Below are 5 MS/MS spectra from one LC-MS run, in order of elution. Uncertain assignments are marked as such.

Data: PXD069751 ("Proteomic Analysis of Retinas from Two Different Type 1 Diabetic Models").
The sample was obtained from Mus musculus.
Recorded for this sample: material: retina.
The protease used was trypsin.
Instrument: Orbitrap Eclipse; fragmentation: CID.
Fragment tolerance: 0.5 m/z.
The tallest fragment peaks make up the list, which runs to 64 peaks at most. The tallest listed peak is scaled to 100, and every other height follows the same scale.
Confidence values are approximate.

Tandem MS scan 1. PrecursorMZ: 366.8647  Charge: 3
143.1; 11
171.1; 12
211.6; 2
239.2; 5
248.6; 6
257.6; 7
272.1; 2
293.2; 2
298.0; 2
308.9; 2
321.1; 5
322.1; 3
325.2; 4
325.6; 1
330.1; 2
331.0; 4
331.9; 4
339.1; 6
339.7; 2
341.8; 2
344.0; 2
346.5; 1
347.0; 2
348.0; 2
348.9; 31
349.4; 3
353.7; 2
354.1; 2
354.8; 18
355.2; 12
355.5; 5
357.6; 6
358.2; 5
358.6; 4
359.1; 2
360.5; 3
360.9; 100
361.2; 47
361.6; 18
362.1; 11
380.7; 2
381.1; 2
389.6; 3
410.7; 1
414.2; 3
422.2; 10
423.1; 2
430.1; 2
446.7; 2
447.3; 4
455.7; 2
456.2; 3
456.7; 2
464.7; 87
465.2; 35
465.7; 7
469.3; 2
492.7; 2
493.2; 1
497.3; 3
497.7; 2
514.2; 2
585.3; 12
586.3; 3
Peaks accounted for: 143.1: a2 | 171.1: b2 | 272.1: y2 | 360.9: precursor-18(3+) | 464.7: y8(2+) | 585.3: y5 or b6
Shortlist: {"LGLDDALEPR": "85%"}

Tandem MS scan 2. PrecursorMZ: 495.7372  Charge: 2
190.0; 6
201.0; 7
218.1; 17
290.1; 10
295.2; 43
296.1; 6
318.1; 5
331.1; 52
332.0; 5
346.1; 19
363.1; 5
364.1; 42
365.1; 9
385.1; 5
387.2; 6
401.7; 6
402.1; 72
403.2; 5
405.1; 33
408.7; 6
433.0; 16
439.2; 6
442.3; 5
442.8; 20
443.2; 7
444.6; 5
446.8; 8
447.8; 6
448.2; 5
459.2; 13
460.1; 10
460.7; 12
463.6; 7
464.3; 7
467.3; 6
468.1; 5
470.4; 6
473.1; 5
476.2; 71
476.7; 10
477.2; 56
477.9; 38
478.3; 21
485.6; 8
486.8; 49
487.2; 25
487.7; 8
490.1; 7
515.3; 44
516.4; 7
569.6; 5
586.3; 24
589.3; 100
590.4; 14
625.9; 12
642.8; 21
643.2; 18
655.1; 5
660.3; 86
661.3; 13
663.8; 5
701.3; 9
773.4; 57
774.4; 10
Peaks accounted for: 190.0: a2 | 201.0: b2-17 | 218.1: b2 | 290.1: y2 | 295.2: y5(2+) | 331.1: b3 | 385.1: b4-17 | 402.1: b4 | 403.2: b4 13C | 405.1: y3 | 459.2: y4-17 | 476.2: y4 | 486.8: precursor-18(2+) | 515.3: b5 | 516.4: b5 13C | 586.3: b6 | 589.3: y5 | 590.4: y5 13C | 643.2: y6-17 | 660.3: y6 | 661.3: y6 13C | 701.3: b7 | 773.4: y7 | 774.4: y7 13C
Shortlist: {"NCLALADDR": "99%"}

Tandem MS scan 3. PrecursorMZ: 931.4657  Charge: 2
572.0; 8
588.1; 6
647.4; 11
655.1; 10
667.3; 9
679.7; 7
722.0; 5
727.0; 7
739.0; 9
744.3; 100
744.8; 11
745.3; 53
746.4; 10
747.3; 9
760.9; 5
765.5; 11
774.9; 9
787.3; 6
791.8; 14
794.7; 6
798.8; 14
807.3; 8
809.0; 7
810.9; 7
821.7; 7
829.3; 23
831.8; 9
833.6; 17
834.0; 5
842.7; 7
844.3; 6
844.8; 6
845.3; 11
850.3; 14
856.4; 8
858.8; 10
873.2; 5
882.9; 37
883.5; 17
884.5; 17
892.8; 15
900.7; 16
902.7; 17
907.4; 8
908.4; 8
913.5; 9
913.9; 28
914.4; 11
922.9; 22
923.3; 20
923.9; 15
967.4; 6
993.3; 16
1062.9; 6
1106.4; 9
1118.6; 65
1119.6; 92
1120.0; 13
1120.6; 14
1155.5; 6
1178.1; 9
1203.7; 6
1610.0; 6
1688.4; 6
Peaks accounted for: 744.3: b7 | 787.3: y7 | 1118.6: y10
Shortlist: {"RPSANCDPYAVTEAIVR": "50%"}

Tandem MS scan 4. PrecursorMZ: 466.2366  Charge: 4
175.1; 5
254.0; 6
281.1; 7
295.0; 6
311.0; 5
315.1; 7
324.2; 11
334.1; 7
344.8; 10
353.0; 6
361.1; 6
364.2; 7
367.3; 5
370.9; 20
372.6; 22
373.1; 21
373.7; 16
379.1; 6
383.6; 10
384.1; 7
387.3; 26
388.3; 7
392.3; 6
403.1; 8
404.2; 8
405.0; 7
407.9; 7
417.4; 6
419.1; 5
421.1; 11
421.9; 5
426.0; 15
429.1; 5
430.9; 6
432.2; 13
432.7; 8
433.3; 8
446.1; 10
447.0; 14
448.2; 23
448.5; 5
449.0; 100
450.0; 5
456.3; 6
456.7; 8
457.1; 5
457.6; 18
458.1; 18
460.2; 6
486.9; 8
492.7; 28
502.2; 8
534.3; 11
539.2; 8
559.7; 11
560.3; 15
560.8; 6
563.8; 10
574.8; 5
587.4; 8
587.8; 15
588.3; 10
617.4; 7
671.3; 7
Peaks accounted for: 175.1: y1 | 254.0: b2 | 324.2: b3-17 | 344.8: y6(2+) | 372.6: b7(2+) | 387.3: y3 | 388.3: y3 13C | 458.1: y4 | 560.3: y10(2+) | 587.4: y5 | 587.8: b11(2+) | 617.4: y11(2+)
Shortlist: {"RPSANCDPYAVTEAIVR": "99%"}

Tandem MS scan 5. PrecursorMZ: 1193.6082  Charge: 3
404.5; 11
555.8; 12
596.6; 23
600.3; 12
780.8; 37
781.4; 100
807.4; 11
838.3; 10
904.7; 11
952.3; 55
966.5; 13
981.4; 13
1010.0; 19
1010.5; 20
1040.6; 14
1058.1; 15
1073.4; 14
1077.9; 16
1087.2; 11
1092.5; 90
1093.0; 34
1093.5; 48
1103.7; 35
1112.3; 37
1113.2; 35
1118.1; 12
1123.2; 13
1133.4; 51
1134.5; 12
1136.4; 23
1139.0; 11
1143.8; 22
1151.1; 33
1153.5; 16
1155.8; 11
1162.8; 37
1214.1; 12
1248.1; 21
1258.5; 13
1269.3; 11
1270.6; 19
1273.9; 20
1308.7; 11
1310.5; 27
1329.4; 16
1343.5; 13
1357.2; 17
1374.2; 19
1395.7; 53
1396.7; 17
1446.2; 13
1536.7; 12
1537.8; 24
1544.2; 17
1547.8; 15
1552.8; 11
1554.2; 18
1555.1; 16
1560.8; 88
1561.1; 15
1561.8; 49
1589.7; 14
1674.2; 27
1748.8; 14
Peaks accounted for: 600.3: b6 | 781.4: y15(2+) | 966.5: b10 | 1010.5: b21(2+) | 1040.6: y9 | 1087.2: b23(2+) | 1092.5: y22(2+) | 1153.5: y10 | 1270.6: b27(2+) | 1308.7: b13 | 1357.2: y27(2+) | 1395.7: b14 | 1396.7: b14 13C | 1446.2: b30(2+) | 1552.8: b32(2+) | 1554.2: y32(2+) | 1560.8: y15 | 1589.7: b16 | 1674.2: b34(2+)
Shortlist: {"RSLDGAPIGVVDQSPPGEGSVPGPGVISYTTIQDGR": "90%"}